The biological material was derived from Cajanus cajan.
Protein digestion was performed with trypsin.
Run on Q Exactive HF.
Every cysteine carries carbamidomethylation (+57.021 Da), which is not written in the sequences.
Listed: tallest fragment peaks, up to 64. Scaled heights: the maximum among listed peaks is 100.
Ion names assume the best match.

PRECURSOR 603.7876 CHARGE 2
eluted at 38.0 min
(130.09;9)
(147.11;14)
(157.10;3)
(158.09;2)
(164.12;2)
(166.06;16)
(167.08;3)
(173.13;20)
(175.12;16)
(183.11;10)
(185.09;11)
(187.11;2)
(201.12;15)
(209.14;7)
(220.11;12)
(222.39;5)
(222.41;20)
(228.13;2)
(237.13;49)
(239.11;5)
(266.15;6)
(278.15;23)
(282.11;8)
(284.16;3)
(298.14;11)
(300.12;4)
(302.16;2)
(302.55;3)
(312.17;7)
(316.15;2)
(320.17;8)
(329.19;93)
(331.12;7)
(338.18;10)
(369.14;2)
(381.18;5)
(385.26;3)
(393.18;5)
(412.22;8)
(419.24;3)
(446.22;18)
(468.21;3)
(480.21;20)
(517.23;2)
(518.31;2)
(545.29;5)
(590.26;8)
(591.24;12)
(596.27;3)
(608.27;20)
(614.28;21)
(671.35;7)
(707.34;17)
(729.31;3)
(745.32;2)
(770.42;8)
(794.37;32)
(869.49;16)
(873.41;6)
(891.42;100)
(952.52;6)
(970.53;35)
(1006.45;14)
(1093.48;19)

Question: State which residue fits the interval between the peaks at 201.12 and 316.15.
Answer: The step is 115.03; aspartate (D) has residue mass 115.03 and matches it.

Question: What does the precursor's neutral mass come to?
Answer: By the relation M = (m/z − 1.00728) × 2, M is 1205.561 Da.

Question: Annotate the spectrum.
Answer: {"y1-NH3": 130.09, "y1": 147.11, "internal-PS-CO": 157.10, "internal-PS-H2O": 167.08, "a2": 173.13, "b2-H2O": 183.11, "internal-PS": 185.09, "internal-SV": 187.11, "b2": 201.12, "internal-VQ": 228.13, "internal-PSV-H2O": 266.15, "y2": 278.15, "internal-SDP-H2O": 282.11, "internal-PSV": 284.16, "b3-H2O": 298.14, "internal-SDP": 300.12, "b3": 316.15, "internal-QSD": 331.12, "y3": 393.18, "internal-PSVQ": 412.22, "y8++": 446.22, "y4": 480.21, "y5-H2O": 590.26, "y5-NH3": 591.24, "y5": 608.27, "internal-PSVQSD": 614.28, "y6": 707.34, "y7": 794.37, "y8-H2O": 873.41, "y8": 891.42, "y9": 1006.45, "y10": 1093.48}

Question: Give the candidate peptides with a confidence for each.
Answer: ISDPSVQSDMK
Reliability: secure
Likely also present: VHTVVLNDPGR [z=2] - y1 175.12, b2 237.13, y3 329.19, b3 338.18, y6 671.35, y7 770.42, y8 869.49, y9 970.53